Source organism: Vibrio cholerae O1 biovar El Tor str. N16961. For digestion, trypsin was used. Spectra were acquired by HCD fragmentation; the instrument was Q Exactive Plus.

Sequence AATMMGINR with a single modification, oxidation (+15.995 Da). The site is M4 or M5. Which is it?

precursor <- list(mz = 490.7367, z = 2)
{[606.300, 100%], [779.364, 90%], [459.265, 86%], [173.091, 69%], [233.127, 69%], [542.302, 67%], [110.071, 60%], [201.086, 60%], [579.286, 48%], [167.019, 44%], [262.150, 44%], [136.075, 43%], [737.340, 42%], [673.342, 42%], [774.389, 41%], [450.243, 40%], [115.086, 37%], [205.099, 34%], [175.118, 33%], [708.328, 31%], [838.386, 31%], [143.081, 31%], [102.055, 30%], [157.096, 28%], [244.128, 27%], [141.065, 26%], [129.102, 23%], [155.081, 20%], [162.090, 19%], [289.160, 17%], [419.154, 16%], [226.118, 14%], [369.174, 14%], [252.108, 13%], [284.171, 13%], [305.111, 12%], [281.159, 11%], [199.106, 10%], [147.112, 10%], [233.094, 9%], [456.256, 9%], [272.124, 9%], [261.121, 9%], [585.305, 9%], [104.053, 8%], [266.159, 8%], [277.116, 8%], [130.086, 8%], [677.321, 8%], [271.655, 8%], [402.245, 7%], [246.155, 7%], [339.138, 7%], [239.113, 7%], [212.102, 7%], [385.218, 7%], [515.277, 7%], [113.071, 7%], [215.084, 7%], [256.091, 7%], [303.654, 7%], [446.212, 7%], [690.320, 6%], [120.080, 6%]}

Supporting ion data: y5(2+) at 303.654 and y5 at 606.300. Fit: M5, not M4. Result: site M5, AATMM(ox)GINR.

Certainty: 0.99
Peak assignments: y5 at 606.300; y4 at 459.265; y5-64 at 542.302; y6 at 737.340; y6-64 at 673.342; y7-64 at 774.389; a2 at 115.086; y1 at 175.118; y7 at 838.386; b2 at 143.081; b3 at 244.128; y2 at 289.160; b3-18 at 226.118; y6(2+) at 369.174; Imm-M at 104.053; y5-64(2+) at 271.655; y3 at 402.245; y3-17 at 385.218; y5(2+) at 303.654; y8-18(2+) at 446.212